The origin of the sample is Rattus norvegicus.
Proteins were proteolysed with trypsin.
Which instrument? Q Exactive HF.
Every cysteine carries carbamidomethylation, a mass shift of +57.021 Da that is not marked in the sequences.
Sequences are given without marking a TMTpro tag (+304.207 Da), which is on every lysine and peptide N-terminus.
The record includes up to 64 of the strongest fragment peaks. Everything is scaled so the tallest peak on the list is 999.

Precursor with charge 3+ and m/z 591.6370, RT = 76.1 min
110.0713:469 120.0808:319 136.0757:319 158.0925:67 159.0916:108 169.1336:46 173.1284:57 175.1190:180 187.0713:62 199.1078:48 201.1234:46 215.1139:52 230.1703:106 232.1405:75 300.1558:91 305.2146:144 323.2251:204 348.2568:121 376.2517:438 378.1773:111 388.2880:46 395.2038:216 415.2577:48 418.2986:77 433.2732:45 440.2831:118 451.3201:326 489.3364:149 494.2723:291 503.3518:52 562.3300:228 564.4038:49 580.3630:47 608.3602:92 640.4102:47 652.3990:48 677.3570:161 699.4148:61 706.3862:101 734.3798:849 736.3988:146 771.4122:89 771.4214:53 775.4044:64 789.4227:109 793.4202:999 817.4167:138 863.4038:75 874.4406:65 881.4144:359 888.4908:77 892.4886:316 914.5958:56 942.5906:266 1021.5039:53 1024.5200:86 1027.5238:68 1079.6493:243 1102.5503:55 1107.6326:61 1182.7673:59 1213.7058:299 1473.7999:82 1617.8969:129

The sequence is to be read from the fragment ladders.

With a charge of 3+, the precursor at m/z 591.6370 amounts to 1771.889 Da as a neutral molecule.

y ladder as read from the C-terminus, with water plus a proton (19.018) as the base:
y1 175.1190: +156.1012 = R
y2 232.1405: +57.0215 = G
y3 395.2038: +163.0633 = Y
y4 494.2723: +99.0685 = V
y6 736.3988: +242.1265 = a gap that could be E + L/I
y7 793.4202: +57.0214 = G
y8 892.4886: +99.0684 = V
Intact peptide (MH+) less the final y ion: 880.41 = residues left unassigned

We read the b series from the N-terminus, starting from a proton (1.007):
b1 376.2517: +375.2444 = A with the terminal +304.21
b2 562.3300: +186.0783 = W
b3 677.3570: +115.0270 = a gap consistent with D
b4 734.3798: +57.0228 = G
b5 881.4144: +147.0346 = M(+15.99)

These singly charged ions give only part of the sequence: AW[gap 115.0270]GM[+15.9949]VG[gap 242.1265]VYGR.

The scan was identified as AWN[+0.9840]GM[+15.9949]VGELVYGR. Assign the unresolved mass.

The gap of 115.0270 is N[+0.9840], calculated 115.027.
The gap of 242.1265 is EL, calculated 242.127.
The whole peptide comes to 1771.889 Da, against 1771.889 measured.

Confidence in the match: 0.99
Identified fragments: {"136.08": "Imm-Y", "158.09": "y1-NH3", "159.09": "Imm-W", "175.12": "y1", "187.07": "int GE", "215.11": "y2-NH3", "232.14": "y2", "300.16": "int GEL", "305.21": "whole tag", "348.26": "a1", "376.25": "b1", "378.18": "y3-NH3", "395.20": "y3", "494.27": "y4", "562.33": "b2", "677.36": "b3", "706.39": "a4", "734.38": "b4", "736.40": "y6", "775.40": "y7-H2O", "793.42": "y7", "817.42": "b5-CH4SO", "863.40": "b5-H2O", "881.41": "b5", "892.49": "y8", "1021.50": "y9-H2O", "1102.55": "b8-CH4SO"}